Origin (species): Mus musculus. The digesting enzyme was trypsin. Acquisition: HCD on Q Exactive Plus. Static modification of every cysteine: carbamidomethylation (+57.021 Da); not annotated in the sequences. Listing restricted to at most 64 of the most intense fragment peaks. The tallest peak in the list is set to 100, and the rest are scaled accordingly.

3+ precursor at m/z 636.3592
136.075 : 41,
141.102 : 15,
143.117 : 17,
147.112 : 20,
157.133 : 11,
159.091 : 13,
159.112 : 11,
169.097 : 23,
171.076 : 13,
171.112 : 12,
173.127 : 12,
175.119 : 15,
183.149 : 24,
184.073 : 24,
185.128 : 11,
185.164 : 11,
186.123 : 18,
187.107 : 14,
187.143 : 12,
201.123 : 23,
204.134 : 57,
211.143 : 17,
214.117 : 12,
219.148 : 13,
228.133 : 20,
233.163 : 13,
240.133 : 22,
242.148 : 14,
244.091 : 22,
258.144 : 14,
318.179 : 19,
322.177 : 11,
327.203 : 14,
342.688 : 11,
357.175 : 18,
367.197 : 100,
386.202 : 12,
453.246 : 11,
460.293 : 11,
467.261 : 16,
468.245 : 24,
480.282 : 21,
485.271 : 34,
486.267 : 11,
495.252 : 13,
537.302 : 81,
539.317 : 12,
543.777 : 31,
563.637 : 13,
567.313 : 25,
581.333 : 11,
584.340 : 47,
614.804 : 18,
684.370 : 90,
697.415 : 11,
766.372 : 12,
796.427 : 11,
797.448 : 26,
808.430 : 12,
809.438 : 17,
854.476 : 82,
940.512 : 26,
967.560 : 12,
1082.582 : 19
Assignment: unknown
Observed mass: 1906.056 Da